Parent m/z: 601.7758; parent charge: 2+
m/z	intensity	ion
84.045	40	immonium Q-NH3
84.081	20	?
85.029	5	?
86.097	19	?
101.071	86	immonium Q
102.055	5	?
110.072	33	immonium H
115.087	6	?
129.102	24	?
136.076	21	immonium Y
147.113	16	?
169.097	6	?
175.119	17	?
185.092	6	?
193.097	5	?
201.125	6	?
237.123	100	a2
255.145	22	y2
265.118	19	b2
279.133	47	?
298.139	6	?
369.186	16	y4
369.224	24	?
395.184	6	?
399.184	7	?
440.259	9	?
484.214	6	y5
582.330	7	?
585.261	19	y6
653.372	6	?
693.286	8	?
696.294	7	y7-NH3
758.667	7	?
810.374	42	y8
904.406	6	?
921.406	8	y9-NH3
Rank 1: TYQPQTDGGHV 99%
Chemical formula: C51H75N15O19; Monoisotopic mass: 1201.5364 Da; Explained intensity: 61%; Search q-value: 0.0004; Neutral mass: 1201.537 Da; Order not shown by the fragments: T1-Y2, P4-Q5, H10-V11

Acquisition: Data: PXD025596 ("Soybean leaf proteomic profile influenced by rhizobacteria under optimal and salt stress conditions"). This sample is of Glycine max origin. Experimental condition: material: leaf; setting: growth chamber, vermiculite; time: 28 days after planting. Enzymatic digestion was performed using trypsin. Measured on Q Exactive HF.